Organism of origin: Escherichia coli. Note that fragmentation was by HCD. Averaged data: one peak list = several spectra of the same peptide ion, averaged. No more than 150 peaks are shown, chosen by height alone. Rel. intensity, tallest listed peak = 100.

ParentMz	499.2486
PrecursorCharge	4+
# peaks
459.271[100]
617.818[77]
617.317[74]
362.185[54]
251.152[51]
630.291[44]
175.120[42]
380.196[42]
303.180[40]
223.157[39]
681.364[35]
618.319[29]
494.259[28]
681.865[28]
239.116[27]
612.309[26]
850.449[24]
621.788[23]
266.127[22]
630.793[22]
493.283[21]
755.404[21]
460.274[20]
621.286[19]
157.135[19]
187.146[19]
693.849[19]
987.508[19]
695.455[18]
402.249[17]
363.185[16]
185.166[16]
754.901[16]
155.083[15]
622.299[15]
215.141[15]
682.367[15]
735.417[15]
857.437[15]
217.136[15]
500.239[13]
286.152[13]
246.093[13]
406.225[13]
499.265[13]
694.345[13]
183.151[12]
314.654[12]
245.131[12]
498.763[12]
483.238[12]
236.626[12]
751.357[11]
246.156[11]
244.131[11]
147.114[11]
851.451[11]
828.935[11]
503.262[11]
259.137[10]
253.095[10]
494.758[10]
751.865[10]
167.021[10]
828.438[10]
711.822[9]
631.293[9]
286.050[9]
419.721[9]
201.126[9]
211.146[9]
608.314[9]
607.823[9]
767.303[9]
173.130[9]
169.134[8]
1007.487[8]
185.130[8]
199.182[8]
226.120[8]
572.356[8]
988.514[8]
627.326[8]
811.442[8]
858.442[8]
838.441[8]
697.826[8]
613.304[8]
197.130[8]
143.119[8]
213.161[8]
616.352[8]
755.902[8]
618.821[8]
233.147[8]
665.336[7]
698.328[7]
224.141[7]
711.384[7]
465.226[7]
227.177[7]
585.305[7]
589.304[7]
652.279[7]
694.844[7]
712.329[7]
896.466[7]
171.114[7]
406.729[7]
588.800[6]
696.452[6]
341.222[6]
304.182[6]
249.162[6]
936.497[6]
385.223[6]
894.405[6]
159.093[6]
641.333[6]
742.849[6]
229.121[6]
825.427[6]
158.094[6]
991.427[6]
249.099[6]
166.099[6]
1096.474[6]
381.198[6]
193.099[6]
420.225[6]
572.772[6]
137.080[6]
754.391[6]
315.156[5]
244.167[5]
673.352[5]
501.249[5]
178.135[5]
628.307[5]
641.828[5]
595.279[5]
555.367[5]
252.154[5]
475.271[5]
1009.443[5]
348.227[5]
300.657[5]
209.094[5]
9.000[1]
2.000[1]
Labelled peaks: 143.12 [internal LG-CO] | 158.09 [y_1-NH3] | 171.11 [internal LG] | 175.12 [y_1] | 201.13 [internal IN[+0.9840]-CO] | 223.16 [a_2] | 229.12 [internal IN[+0.9840]] | 251.15 [b_2] | 252.15 [b_2 M+1] | 253.10 [internal HD] | 286.15 [y_2-NH3] | 303.18 [y_2] | 304.18 [y_2 M+1] | 362.19 [b_3-H2O] | 363.19 [b_3-H2O M+1] | 380.20 [b_3] | 381.20 [b_3 M+1] | 385.22 [y_3-NH3] | 402.25 [y_3] | 459.27 [y_4] | 460.27 [y_4 M+1] | 475.27 [b_4-H2O] | 493.28 [b_4] | 494.26 [y_8²⁺] | 494.76 [y_8²⁺ M+1] | 572.36 [y_5] | 572.77 [b_10²⁺] | 607.82 [y_10²⁺] | 608.31 [b_5] | 621.29 [b_11-H2O²⁺] | 621.79 [b_11-H2O²⁺ M+1] | 622.30 [b_11-H2O²⁺ M+2] | 630.29 [b_11²⁺] | 630.79 [b_11²⁺ M+1] | 631.29 [b_11²⁺ M+2] | 665.34 [b_6] | 693.85 [y_12²⁺] | 694.35 [y_12²⁺ M+1] | 694.84 [y_12²⁺ M+2] | 711.82 [b_12²⁺] | 712.33 [b_12²⁺ M+1] | 735.42 [y_6] | 742.85 [y_13-NH3²⁺] | 751.36 [y_13²⁺] | 751.87 [y_13²⁺ M+1] | 850.45 [y_7] | 851.45 [y_7 M+1] | 894.41 [b_8] | 987.51 [y_8] | 988.51 [y_8 M+1] | 1007.49 [b_9]
Best match: HIEIN[+0.9840]GDNLHDYLGVQR
Probability: 99%
Modified residues: deamidation on N5
Backbone bonds with an ion: 15 of 16
Taxon: Escherichia coli
Residues whose order the peaks leave open: H1-I2